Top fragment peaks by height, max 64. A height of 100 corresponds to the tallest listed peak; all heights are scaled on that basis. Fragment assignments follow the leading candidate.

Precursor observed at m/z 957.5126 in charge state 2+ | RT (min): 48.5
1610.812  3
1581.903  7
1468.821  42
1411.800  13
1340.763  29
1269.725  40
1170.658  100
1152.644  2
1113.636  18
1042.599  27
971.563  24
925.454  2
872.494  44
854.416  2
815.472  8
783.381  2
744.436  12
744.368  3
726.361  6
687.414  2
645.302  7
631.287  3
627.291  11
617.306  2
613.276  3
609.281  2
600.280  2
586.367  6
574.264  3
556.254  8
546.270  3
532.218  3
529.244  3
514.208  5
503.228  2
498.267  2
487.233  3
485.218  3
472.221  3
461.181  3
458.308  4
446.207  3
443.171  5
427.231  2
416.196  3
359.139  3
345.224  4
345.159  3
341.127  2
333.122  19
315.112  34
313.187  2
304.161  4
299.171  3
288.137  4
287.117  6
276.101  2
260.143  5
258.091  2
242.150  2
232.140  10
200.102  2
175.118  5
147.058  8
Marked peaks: none
Leading candidate: no confident match
Measured neutral mass: 1913.011 Da

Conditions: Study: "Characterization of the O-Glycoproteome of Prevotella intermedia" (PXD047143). organism=Prevotella intermedia ATCC 25611 = DSM 20706. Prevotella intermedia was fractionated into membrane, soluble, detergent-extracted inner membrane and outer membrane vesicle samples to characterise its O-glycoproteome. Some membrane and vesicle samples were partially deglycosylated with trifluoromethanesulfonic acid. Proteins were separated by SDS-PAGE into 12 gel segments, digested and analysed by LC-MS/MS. Recorded for this sample: strain: ATCC 25611. Proteolysis: trypsin. Spectrometer: Orbitrap Fusion Lumos.